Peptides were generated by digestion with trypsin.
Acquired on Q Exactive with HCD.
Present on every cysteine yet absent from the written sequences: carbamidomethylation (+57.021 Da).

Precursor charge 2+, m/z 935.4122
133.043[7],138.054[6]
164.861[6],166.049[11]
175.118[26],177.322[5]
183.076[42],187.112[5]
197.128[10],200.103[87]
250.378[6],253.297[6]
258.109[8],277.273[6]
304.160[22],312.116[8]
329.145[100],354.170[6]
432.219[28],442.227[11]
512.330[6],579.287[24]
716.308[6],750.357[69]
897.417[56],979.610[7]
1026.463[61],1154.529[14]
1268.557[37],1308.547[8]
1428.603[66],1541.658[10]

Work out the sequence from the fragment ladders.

From precursor m/z 935.4122 and charge 2+, the neutral mass comes to 1868.810 Da.

Here is the y series, read from the C-terminus and starting from water plus a proton (19.018):
y1 175.118: +156.100 = R
y2 304.160: +129.042 = E
y3 432.219: +128.059 = Q
y4 579.287: +147.068 = F
y6 750.357: +171.070 = a gap consistent with G + N
y7 897.417: +147.060 = F
y8 1026.463: +129.046 = E
y9 1154.529: +128.066 = Q
y10 1268.557: +114.028 = N
y11 1428.603: +160.046 = C(+57.02)
Remainder from the last y ion to MH+: 441.21 = an open gap

Stepping through the b ions from the N-terminus, beginning from a proton (1.007):
b2 200.103: +199.096 = a gap consistent with A + Q
b3 329.145: +129.042 = E
b4 442.227: +113.082 = L/I
b6 716.308: +274.081 = a gap consistent with C(+57.02) + N

These steps get as far as {199.096}ELCNQEF{171.070}FQER, leaving the gaps open. Each L may be isoleucine.

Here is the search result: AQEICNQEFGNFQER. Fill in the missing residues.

- AQ: calculated 199.096, observed 199.096
- GN: calculated 171.064, observed 171.070
Its calculated mass is 1868.811 Da, and the precursor gives 1868.810.

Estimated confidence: 0.99
Annotation:
* 175.118 = y1
* 304.160 = y2
* 432.219 = y3
* 579.287 = y4
* 750.357 = y6
* 897.417 = y7
* 1026.463 = y8
* 1154.529 = y9
* 1268.557 = y10
* 1428.603 = y11
* 1541.658 = y12
* 200.103 = b2
* 329.145 = b3
* 442.227 = b4
* 716.308 = b6
* 183.076 = b2-NH3
* 312.116 = b3-NH3
* 258.109 = int. QE
* 133.043 = imm(C(cam))